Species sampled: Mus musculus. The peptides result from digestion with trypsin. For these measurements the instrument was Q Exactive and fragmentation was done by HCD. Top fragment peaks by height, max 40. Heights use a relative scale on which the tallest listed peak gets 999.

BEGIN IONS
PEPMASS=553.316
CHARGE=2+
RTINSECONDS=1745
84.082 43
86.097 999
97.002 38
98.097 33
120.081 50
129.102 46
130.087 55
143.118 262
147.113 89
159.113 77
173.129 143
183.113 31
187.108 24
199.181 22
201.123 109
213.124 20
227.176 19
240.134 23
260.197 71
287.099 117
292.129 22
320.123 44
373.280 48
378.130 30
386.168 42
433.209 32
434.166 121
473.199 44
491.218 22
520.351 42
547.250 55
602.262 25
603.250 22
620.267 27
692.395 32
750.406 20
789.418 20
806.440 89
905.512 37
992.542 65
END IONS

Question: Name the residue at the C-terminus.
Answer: Lysine, written K.

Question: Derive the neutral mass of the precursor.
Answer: 1104.617 Da, the result of (m/z minus 1.00728) times 2.

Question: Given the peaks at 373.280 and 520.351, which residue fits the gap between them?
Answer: The spacing comes out at 147.071. That corresponds to phenylalanine (F), residue mass 147.068.

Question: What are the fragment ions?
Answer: L/I immonium at 86.097 | a2 at 173.129 | internal-ND(cam)F at 434.166 | internal-ND(cam) at 287.099 | b2 at 201.123 | y1 at 147.113 | y6 at 806.440 | internal-SV-CO at 159.113 | y2 at 260.197 | y8 at 992.542 | internal-ND(cam)FI at 547.250 | y1-NH3 at 130.087 | F immonium at 120.081 | y3 at 373.280 | y1-H2O at 129.102 | internal-D(cam)F at 320.123 | internal-SVND(cam) at 473.199 | K-NH3 immonium at 84.082 | y4 at 520.351 | internal-VND(cam) at 386.168 | y7 at 905.512 | internal-D(cam)FI at 433.209 | y5 at 692.395 | b2-H2O at 183.113 | internal-SV at 187.108 | internal-D(cam)F-CO at 292.129 | internal-II-CO at 199.181 | y6-NH3 at 789.418 | internal-II at 227.176

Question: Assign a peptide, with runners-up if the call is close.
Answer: {"ISVND(cam)FIIK": "fairly high"}

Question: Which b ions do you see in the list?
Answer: b2.